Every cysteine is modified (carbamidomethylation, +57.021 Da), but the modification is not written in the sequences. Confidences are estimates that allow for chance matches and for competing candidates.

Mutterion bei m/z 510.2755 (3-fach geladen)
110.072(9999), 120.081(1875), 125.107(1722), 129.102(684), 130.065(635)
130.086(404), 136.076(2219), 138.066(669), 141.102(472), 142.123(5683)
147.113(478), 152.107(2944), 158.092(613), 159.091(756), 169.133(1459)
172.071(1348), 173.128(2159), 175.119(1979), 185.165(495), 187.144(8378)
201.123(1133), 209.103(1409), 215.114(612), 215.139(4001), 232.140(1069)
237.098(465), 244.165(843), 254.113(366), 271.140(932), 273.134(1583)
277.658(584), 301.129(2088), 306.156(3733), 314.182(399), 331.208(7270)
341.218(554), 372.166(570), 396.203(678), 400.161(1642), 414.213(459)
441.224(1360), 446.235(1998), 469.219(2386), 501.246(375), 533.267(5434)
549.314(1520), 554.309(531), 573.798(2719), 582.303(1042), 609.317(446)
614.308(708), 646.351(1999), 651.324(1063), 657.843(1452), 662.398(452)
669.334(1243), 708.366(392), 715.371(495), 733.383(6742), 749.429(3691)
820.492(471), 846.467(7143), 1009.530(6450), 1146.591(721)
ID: LTPAHYLSLSDVGR
Estimated probability: 0.99
PTMs: none | Chemical formula: C68H109N19O21 | Monoisotopic mass: 1527.8045 Da | Error: +0.1 ppm | Protein match: Dolichyl-diphosphooligosaccharide--protein glycosyltransferase subunit 2 (rpn2, A0A8C4FDG4) | Position in protein: 37-50 | Protein's organism: Dicentrarchus labrax | Observed mass: 1527.805 Da | Peptide ends: one end was not made by the enzyme | Stretches of unproven order: none
Peak identities:
* 110.072 = immonium H
* 136.076 = immonium Y
* 158.092 = y1-NH3+
* 173.128 = int. LS-CO
* 175.119 = y1+
* 187.144 = a2+
* 201.123 = int. LS
* 209.103 = int. AH
* 215.114 = y2-NH3+
* 215.139 = b2+
* 232.140 = y2+
* 273.134 = int. HY-CO
* 301.129 = int. HY
* 306.156 = int. PAH
* 314.182 = y3-NH3+
* 331.208 = y3+
* 372.166 = int. AHY
* 414.213 = int. HYL
* 446.235 = y4+
* 469.219 = int. PAHY
* 501.246 = int. HYLS
* 533.267 = y5+
* 573.798 = y10++
* 582.303 = int. PAHYL
* 609.317 = y11++
* 646.351 = y6+
* 657.843 = y12++
* 669.334 = int. PAHYLS
* 708.366 = y13++
* 715.371 = y7-H2O+
* 733.383 = y7+
* 846.467 = y8+
* 1009.530 = y9+
* 1146.591 = y10+

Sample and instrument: The sample was taken from Dicentrarchus labrax. Sample conditions: material: liver; time: 85 days of feeding. Digestion protease: trypsin. The mass spectrometer was Q Exactive.